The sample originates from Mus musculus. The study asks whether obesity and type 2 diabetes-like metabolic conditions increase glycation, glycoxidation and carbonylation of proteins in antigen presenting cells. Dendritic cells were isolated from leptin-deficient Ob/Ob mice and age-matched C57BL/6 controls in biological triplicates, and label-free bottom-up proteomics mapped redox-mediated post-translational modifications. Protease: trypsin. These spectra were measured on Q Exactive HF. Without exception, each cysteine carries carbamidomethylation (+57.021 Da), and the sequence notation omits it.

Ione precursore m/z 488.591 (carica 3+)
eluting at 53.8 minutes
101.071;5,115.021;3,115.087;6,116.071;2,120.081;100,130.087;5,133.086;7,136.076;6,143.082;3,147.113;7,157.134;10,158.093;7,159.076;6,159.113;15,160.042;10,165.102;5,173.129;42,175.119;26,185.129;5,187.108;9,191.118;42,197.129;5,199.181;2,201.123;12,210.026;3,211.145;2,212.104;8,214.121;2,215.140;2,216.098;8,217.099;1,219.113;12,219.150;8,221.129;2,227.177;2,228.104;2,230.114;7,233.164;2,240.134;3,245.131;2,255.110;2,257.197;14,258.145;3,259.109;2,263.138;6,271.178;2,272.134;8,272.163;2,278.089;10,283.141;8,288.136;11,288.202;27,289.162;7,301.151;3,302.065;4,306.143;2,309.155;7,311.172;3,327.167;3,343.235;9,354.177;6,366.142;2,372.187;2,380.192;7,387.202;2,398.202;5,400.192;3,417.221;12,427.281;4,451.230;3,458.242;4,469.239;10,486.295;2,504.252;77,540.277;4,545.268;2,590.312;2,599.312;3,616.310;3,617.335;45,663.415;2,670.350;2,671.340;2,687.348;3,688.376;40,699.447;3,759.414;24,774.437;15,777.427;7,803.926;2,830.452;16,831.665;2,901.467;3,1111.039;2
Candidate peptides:
- AFSVASAAAALSQNR, high, 99%
Modified residues: none | Elemental formula: C62H102N20O21 | Calculated mass: 1462.7528 Da | Matched intensity: 69% | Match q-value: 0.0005 | From protein: Dolichyl-diphosphooligosaccharide--protein glycosyltransferase subunit 2 (Rpn2, Q9DBG6) | Residues: 252-266 | Precursor neutral mass: 1462.751 Da | Specificity: one end was not made by the enzyme | Order not shown by the fragments: A1-F2, V4-A7
Ions assigned: {"120.081": "immonium F", "504.252": "y_4", "617.335": "y_5", "191.118": "a_2", "173.129": "LS-CO internal", "688.376": "y_6", "175.119": "y_1", "759.414": "y_7", "830.452": "y_8", "159.113": "SV-CO internal", "417.221": "y_3", "201.123": "LS internal", "219.113": "b_2", "288.136": "b_3-H2O", "157.134": "AL-CO internal", "187.108": "SV internal", "216.098": "SQ internal", "212.104": "ASA-H2O internal", "272.134": "y_2-NH3", "158.093": "y_1-NH3", "230.114": "ASA internal", "289.162": "y_2", "115.087": "AA-CO internal", "159.076": "AS internal", "101.071": "immonium Q", "185.129": "AL internal", "458.242": "b_5-H2O", "301.151": "ASAA internal", "258.145": "SVA internal", "240.134": "SVA-H2O internal", "616.310": "b_7-H2O", "400.192": "y_3-NH3", "687.348": "b_8-H2O", "143.082": "AA internal", "214.121": "AAA internal", "545.268": "b_6-H2O", "272.163": "ALS internal", "671.340": "y_6-NH3", "306.143": "b_3", "387.202": "b_4-H2O"}